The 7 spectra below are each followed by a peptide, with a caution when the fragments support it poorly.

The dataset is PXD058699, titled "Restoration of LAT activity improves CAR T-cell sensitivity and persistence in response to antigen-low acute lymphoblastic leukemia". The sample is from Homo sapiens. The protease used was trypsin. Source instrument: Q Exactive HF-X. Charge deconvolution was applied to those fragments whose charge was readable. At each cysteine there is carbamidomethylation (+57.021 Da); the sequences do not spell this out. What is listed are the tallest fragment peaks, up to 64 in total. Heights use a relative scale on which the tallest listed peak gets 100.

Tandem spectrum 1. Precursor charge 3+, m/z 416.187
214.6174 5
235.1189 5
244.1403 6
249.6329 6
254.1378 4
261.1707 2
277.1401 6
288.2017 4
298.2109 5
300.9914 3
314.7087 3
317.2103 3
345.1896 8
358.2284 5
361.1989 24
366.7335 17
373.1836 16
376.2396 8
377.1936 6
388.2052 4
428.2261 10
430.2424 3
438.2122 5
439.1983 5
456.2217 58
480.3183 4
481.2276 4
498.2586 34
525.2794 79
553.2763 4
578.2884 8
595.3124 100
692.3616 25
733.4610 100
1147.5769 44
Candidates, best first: {"RSET(+79.97)PPHWR selected as M+1": 0.85}
Identified fragments:
214.6174 5 ?
235.1189 5 int PH
244.1403 6 b(2)
249.6329 6 y(3)^2
254.1378 4 ?
261.1707 2 ?
277.1401 6 b(5)-98^2
288.2017 4 ?
298.2109 5 ?
300.9914 3 ?
314.7087 3 ?
317.2103 3 ?
345.1896 8 a(3)
358.2284 5 ?
361.1989 24 y(2)
366.7335 17 ?
373.1836 16 b(3)
376.2396 8 ?
377.1936 6 ?
388.2052 4 y(6)-98^2
428.2261 10 ?
430.2424 3 ?
438.2122 5 ?
439.1983 5 ?
456.2217 58 b(4)-98
480.3183 4 ?
481.2276 4 y(3)-17
498.2586 34 y(3)
525.2794 79 ?
553.2763 4 b(5)-98
578.2884 8 y(4)-17
595.3124 100 y(4)
692.3616 25 y(5)
733.4610 100 ?
1147.5769 44 ?

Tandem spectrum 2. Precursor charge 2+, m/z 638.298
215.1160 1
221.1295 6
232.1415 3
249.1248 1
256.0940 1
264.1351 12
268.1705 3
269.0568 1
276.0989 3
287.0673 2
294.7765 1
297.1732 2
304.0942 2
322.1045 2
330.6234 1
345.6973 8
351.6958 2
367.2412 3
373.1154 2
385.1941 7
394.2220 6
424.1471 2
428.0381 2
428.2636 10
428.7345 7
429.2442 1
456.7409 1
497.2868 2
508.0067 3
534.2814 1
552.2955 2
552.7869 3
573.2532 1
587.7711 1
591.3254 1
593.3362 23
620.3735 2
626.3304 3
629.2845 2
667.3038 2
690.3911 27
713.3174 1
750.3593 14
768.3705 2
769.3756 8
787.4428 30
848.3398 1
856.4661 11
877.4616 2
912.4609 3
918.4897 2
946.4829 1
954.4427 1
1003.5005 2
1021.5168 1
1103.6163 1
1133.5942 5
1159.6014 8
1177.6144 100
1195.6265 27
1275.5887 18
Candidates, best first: {"TFFRES(+79.97)PVGR": 0.90}
Identified fragments:
215.1160 1 y(2)-17
221.1295 6 a(2)
232.1415 3 y(2)
249.1248 1 b(2)
256.0940 1 ?
264.1351 12 ?
268.1705 3 ?
269.0568 1 ?
276.0989 3 ?
287.0673 2 ?
294.7765 1 ?
297.1732 2 ?
304.0942 2 ?
322.1045 2 ?
330.6234 1 ?
345.6973 8 ?
351.6958 2 ?
367.2412 3 ?
373.1154 2 ?
385.1941 7 ?
394.2220 6 ?
424.1471 2 ?
428.0381 2 ?
428.2636 10 y(4)
428.7345 7 ?
429.2442 1 ?
456.7409 1 ?
497.2868 2 y(5)-98
508.0067 3 ?
534.2814 1 b(4)-18
552.2955 2 b(4)
552.7869 3 ?
573.2532 1 ?
587.7711 1 y(9)^2
591.3254 1 ?
593.3362 23 ?
620.3735 2 ?
626.3304 3 y(6)-98
629.2845 2 ?
667.3038 2 ?
690.3911 27 ?
713.3174 1 ?
750.3593 14 b(6)-98
768.3705 2 ?
769.3756 8 ?
787.4428 30 ?
848.3398 1 b(6)
856.4661 11 ?
877.4616 2 ?
912.4609 3 ?
918.4897 2 ?
946.4829 1 b(8)-98
954.4427 1 ?
1003.5005 2 b(9)-98
1021.5168 1 ?
1103.6163 1 ?
1133.5942 5 ?
1159.6014 8 ?
1177.6144 100 ?
1195.6265 27 ?
1275.5887 18 precursor

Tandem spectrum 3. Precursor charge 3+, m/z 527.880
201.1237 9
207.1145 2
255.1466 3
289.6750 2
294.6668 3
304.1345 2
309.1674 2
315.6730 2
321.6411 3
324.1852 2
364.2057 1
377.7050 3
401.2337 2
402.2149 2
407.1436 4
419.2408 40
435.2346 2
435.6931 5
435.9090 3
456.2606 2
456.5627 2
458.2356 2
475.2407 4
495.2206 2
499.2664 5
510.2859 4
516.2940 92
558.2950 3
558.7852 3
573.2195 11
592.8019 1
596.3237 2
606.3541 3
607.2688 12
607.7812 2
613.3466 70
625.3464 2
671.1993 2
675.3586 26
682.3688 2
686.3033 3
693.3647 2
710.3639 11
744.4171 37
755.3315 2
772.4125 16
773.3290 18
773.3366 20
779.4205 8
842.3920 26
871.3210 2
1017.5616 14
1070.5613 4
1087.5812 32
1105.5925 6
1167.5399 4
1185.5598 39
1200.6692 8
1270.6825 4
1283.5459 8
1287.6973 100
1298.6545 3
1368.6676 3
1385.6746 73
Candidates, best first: {"SLS(+79.97)RT(+79.97)PS(+79.97)PPPFR": 0.70, "S(+79.97)LSRT(+79.97)PS(+79.97)PPPFR": 0.25, "S(+79.97)LS(+79.97)RTPS(+79.97)PPPFR": 0.05}
The peaks do not settle the modification site.
Identified fragments (top candidate):
201.1237 9 b(2)
207.1145 2 ?
255.1466 3 ?
289.6750 2 ?
294.6668 3 ?
304.1345 2 b(5)-98^2
309.1674 2 ?
315.6730 2 ?
321.6411 3 ?
324.1852 2 ?
364.2057 1 ?
377.7050 3 ?
401.2337 2 ?
402.2149 2 y(3)-17
407.1436 4 ?
419.2408 40 y(3)
435.2346 2 ?
435.6931 5 ?
435.9090 3 ?
456.2606 2 ?
456.5627 2 ?
458.2356 2 ?
475.2407 4 ?
495.2206 2 precursor-98^3
499.2664 5 y(4)-17
510.2859 4 ?
516.2940 92 y(4)
558.2950 3 ?
558.7852 3 ?
573.2195 11 ?
592.8019 1 ?
596.3237 2 y(5)-17
606.3541 3 ?
607.2688 12 b(5)-98
607.7812 2 ?
613.3466 70 y(5)
625.3464 2 ?
671.1993 2 ?
675.3586 26 ?
682.3688 2 y(6)-98
686.3033 3 ?
693.3647 2 ?
710.3639 11 ?
744.4171 37 ?
755.3315 2 ?
772.4125 16 ?
773.3290 18 ?
773.3366 20 ?
779.4205 8 y(7)-98
842.3920 26 ?
871.3210 2 b(7)-98
1017.5616 14 ?
1070.5613 4 ?
1087.5812 32 ?
1105.5925 6 ?
1167.5399 4 ?
1185.5598 39 ?
1200.6692 8 ?
1270.6825 4 ?
1283.5459 8 y(10)-98
1287.6973 100 ?
1298.6545 3 ?
1368.6676 3 ?
1385.6746 73 ?

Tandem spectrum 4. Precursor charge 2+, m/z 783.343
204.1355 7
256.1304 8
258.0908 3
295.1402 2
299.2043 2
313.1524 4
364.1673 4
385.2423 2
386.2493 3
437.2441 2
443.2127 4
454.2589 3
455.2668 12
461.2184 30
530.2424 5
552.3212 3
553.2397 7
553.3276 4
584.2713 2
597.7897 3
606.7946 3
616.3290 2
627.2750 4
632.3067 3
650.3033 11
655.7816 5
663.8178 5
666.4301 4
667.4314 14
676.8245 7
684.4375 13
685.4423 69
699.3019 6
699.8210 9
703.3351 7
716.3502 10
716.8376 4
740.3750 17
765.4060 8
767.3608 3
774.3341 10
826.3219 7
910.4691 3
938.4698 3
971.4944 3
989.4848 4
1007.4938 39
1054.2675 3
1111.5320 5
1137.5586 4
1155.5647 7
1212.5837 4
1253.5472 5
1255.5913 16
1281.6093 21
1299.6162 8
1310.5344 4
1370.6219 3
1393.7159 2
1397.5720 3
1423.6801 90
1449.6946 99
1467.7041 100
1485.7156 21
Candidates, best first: {"PASGPSSRPTS(+79.97)PCGK": 0.99}
Identified fragments:
204.1355 7 y(2)
256.1304 8 b(3)
258.0908 3 ?
295.1402 2 b(4)-18
299.2043 2 ?
313.1524 4 b(4)
364.1673 4 y(3)
385.2423 2 ?
386.2493 3 ?
437.2441 2 ?
443.2127 4 y(4)-18
454.2589 3 ?
455.2668 12 ?
461.2184 30 y(4)
530.2424 5 y(5)-98
552.3212 3 ?
553.2397 7 b(11)^2
553.3276 4 ?
584.2713 2 b(7)
597.7897 3 ?
606.7946 3 y(12)-98^2
616.3290 2 ?
627.2750 4 y(11)^2
632.3067 3 ?
650.3033 11 ?
655.7816 5 y(12)^2
663.8178 5 ?
666.4301 4 ?
667.4314 14 ?
676.8245 7 ?
684.4375 13 ?
685.4423 69 ?
699.3019 6 y(13)^2
699.8210 9 ?
703.3351 7 ?
716.3502 10 ?
716.8376 4 ?
740.3750 17 b(8)
765.4060 8 ?
767.3608 3 ?
774.3341 10 precursor-18^2
826.3219 7 y(7)
910.4691 3 ?
938.4698 3 b(10)
971.4944 3 ?
989.4848 4 ?
1007.4938 39 b(11)-98
1054.2675 3 ?
1111.5320 5 ?
1137.5586 4 ?
1155.5647 7 y(11)-98
1212.5837 4 y(12)-98
1253.5472 5 y(11)
1255.5913 16 ?
1281.6093 21 ?
1299.6162 8 y(13)-98
1310.5344 4 ?
1370.6219 3 ?
1393.7159 2 ?
1397.5720 3 ?
1423.6801 90 ?
1449.6946 99 ?
1467.7041 100 ?
1485.7156 21 ?

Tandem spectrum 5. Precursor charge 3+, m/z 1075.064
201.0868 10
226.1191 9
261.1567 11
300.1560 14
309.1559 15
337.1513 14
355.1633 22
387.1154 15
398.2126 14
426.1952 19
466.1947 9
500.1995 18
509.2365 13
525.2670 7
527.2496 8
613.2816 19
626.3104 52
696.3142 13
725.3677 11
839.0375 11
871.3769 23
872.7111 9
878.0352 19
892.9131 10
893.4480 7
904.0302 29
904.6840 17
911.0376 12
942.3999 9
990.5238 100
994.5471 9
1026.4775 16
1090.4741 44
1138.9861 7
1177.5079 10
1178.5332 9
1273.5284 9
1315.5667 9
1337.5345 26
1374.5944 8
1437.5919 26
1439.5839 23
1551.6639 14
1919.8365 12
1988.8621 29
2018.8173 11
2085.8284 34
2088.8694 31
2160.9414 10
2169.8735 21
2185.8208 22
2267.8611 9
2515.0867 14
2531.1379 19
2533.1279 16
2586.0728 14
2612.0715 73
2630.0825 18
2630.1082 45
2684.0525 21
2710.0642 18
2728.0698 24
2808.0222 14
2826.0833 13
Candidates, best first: {"VAEPGAEAT(+79.97)S(+79.97)S(+79.97)TGEESGS(+79.97)EHPPAVPMHNK": 0.15, "VAEPGAEAT(+79.97)S(+79.97)S(+79.97)TGEES(+79.97)GSEHPPAVPMHNK": 0.15, "VAEPGAEAT(+79.97)S(+79.97)ST(+79.97)GEESGS(+79.97)EHPPAVPMHNK": 0.10, "VAEPGAEATS(+79.97)S(+79.97)T(+79.97)GEESGS(+79.97)EHPPAVPMHNK": 0.10}
The peaks do not settle the modification site.
Identified fragments (top candidate):
201.0868 10 ?
226.1191 9 ?
261.1567 11 y(2)
300.1560 14 b(3)
309.1559 15 ?
337.1513 14 ?
355.1633 22 ?
387.1154 15 ?
398.2126 14 y(3)
426.1952 19 ?
466.1947 9 ?
500.1995 18 ?
509.2365 13 ?
525.2670 7 b(6)
527.2496 8 ?
613.2816 19 ?
626.3104 52 y(5)
696.3142 13 ?
725.3677 11 ?
839.0375 11 ?
871.3769 23 ?
872.7111 9 ?
878.0352 19 ?
892.9131 10 y(17)-98^2
893.4480 7 ?
904.0302 29 ?
904.6840 17 ?
911.0376 12 ?
942.3999 9 ?
990.5238 100 y(9)
994.5471 9 ?
1026.4775 16 ?
1090.4741 44 ?
1138.9861 7 ?
1177.5079 10 ?
1178.5332 9 ?
1273.5284 9 ?
1315.5667 9 ?
1337.5345 26 ?
1374.5944 8 ?
1437.5919 26 ?
1439.5839 23 ?
1551.6639 14 ?
1919.8365 12 ?
1988.8621 29 ?
2018.8173 11 ?
2085.8284 34 ?
2088.8694 31 ?
2160.9414 10 ?
2169.8735 21 ?
2185.8208 22 ?
2267.8611 9 ?
2515.0867 14 ?
2531.1379 19 ?
2533.1279 16 ?
2586.0728 14 ?
2612.0715 73 ?
2630.0825 18 ?
2630.1082 45 ?
2684.0525 21 ?
2710.0642 18 ?
2728.0698 24 ?
2808.0222 14 ?
2826.0833 13 y(26)-98

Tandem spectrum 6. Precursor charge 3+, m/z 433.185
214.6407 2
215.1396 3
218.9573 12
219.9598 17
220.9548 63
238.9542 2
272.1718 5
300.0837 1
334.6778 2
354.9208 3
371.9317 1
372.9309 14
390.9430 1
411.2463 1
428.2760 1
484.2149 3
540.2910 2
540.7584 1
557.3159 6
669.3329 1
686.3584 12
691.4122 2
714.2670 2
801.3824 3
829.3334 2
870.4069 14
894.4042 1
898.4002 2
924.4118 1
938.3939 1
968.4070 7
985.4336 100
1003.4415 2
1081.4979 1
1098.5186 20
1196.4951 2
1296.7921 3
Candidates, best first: {"TLDS(+79.97)DEERPR": 0.98}
Identified fragments:
214.6407 2 y(3)^2
215.1396 3 b(2)
218.9573 12 ?
219.9598 17 ?
220.9548 63 ?
238.9542 2 ?
272.1718 5 y(2)
300.0837 1 ?
334.6778 2 y(5)-18^2
354.9208 3 ?
371.9317 1 ?
372.9309 14 ?
390.9430 1 ?
411.2463 1 y(3)-17
428.2760 1 y(3)
484.2149 3 ?
540.2910 2 y(4)-17
540.7584 1 ?
557.3159 6 y(4)
669.3329 1 y(5)-17
686.3584 12 y(5)
691.4122 2 ?
714.2670 2 ?
801.3824 3 y(6)
829.3334 2 ?
870.4069 14 y(7)-98
894.4042 1 ?
898.4002 2 ?
924.4118 1 ?
938.3939 1 ?
968.4070 7 ?
985.4336 100 y(8)-98
1003.4415 2 ?
1081.4979 1 ?
1098.5186 20 y(9)-98
1196.4951 2 y(9)
1296.7921 3 ?

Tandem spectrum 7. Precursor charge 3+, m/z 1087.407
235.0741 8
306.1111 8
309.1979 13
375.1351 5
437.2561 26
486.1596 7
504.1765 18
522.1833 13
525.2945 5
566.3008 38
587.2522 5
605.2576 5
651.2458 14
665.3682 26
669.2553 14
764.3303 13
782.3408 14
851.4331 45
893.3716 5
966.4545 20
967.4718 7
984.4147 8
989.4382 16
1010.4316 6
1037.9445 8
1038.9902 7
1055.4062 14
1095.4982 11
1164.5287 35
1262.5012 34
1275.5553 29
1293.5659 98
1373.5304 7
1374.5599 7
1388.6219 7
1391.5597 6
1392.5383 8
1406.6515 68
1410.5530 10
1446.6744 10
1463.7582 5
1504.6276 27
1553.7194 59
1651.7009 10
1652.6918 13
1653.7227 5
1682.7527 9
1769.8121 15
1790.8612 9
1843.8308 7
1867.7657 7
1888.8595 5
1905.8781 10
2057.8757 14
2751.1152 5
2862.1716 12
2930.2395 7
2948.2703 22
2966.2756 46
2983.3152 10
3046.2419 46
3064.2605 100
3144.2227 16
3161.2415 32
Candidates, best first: {"S(+79.97)PQNDDHS(+79.97)DTDS(+79.97)EENRDNQQFLTTVK": 0.25, "S(+79.97)PQNDDHSDT(+79.97)DS(+79.97)EENRDNQQFLTTVK": 0.10, "S(+79.97)PQNDDHS(+79.97)DTDSEENRDNQQFLT(+79.97)TVK": 0.05}
The peaks do not settle the modification site.
Identified fragments (top candidate):
235.0741 8 ?
306.1111 8 ?
309.1979 13 ?
375.1351 5 ?
437.2561 26 ?
486.1596 7 ?
504.1765 18 ?
522.1833 13 ?
525.2945 5 ?
566.3008 38 ?
587.2522 5 ?
605.2576 5 ?
651.2458 14 ?
665.3682 26 ?
669.2553 14 ?
764.3303 13 ?
782.3408 14 ?
851.4331 45 ?
893.3716 5 ?
966.4545 20 ?
967.4718 7 ?
984.4147 8 ?
989.4382 16 ?
1010.4316 6 ?
1037.9445 8 ?
1038.9902 7 ?
1055.4062 14 ?
1095.4982 11 ?
1164.5287 35 ?
1262.5012 34 y(20)^2
1275.5553 29 ?
1293.5659 98 ?
1373.5304 7 ?
1374.5599 7 ?
1388.6219 7 ?
1391.5597 6 ?
1392.5383 8 ?
1406.6515 68 ?
1410.5530 10 ?
1446.6744 10 ?
1463.7582 5 y(12)
1504.6276 27 ?
1553.7194 59 ?
1651.7009 10 ?
1652.6918 13 ?
1653.7227 5 ?
1682.7527 9 ?
1769.8121 15 ?
1790.8612 9 y(15)-98
1843.8308 7 ?
1867.7657 7 ?
1888.8595 5 y(15)
1905.8781 10 y(16)-98
2057.8757 14 ?
2751.1152 5 ?
2862.1716 12 ?
2930.2395 7 ?
2948.2703 22 ?
2966.2756 46 ?
2983.3152 10 ?
3046.2419 46 ?
3064.2605 100 ?
3144.2227 16 ?
3161.2415 32 ?